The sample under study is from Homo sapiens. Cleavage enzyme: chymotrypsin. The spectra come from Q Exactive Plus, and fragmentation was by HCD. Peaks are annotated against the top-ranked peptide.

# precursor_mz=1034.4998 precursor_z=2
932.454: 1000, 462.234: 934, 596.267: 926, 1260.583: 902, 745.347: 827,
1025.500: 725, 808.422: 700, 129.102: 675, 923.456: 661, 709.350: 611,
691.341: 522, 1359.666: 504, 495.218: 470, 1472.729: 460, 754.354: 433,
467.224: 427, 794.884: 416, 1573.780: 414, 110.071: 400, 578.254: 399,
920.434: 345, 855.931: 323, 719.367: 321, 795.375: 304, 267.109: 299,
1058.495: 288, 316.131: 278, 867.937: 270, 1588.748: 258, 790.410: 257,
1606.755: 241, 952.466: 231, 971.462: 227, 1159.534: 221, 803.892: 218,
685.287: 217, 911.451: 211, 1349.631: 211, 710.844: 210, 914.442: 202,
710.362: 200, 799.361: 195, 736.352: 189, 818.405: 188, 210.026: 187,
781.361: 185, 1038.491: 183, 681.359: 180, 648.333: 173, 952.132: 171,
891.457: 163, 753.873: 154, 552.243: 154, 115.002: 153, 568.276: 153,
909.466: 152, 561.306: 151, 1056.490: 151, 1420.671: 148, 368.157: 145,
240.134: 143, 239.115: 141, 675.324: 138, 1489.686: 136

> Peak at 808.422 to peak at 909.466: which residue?
The observed gap, 101.044, agrees with the residue mass of threonine (T), 101.048.

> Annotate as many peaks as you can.
y3 +KEW at 462.234; y4 +V at 561.306; y5 +S at 648.333; y6 +A at 719.367; y8 +HD at 971.462; y9 +S at 1058.495; y10 +T at 1159.534; y11 +T at 1260.583; y12 +V at 1359.666; y13 +L at 1472.729; y14 +T at 1573.780; y15^2 +H at 855.931; y16^2 +E at 920.434; b4 at 495.218; b5 +T at 596.267; b6 +L at 709.350; b7 +V at 808.422; b8 +T at 909.466; b12 at 1349.631; b12^2 at 675.324; b13 +A at 1420.671; b13^2 at 710.844; b14^2 +S at 754.354; b15 +V at 1606.755; b15^2 at 803.892; b16^2 +K at 867.937; b17^2 +E at 932.454; y2-18 at 316.131; y16-18^2 at 911.451; b5-18 at 578.254; b6-18 at 691.341; b7-18 at 790.410; b8-18 at 891.457; b14-18 at 1489.686; b14-18^2 at 745.347; b15-18 at 1588.748; b15-18^2 at 794.884; b17-18^2 at 923.456; a4 at 467.224; a5 at 568.276; a6 at 681.359; prec-18^2 at 1025.500; int HT at 239.115; int EH at 267.109; int EHT at 368.157; Imm-H at 110.071

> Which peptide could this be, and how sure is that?
1) LDEHTLVTTSHDASVKEW, 0.99

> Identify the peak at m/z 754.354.
mz=754.354; ion=b14^2; description=the first 14 residues (LDEHTLVTTSHDAS), charge 2+

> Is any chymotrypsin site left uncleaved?
The sequence shows 2: after L1 and L6.

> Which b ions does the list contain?
b4, b5, b6, b7, b8, b12, b13, b14, b15, b16 and b17.